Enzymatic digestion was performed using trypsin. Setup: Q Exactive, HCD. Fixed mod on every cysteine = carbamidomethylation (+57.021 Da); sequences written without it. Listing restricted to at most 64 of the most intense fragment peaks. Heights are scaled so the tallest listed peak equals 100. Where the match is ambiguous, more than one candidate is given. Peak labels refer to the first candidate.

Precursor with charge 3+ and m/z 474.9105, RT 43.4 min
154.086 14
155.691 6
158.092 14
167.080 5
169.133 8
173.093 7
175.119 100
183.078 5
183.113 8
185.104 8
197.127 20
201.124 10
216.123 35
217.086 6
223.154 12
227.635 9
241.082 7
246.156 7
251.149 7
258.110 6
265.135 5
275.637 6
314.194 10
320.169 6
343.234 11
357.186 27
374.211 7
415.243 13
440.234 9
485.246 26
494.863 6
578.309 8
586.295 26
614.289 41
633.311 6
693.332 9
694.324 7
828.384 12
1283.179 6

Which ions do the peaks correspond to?
175.12 -> y(1) | 185.10 -> b(1) | 357.19 -> b(3) | 485.25 -> b(4) | 614.29 -> b(5) | 828.38 -> b(7) | 158.09 -> y(1)-NH3 | 314.19 -> y(2)-NH3 | 578.31 -> y(4)-NH3 | 693.33 -> y(5)-NH3 | 586.30 -> a(5) | 173.09 -> int TA | 258.11 -> int QE | 320.17 -> int YR

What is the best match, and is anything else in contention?
[Formyl]-RTAQEVDTYRR
Estimated probability: 0.85
Also possible: anything else, probability 0.15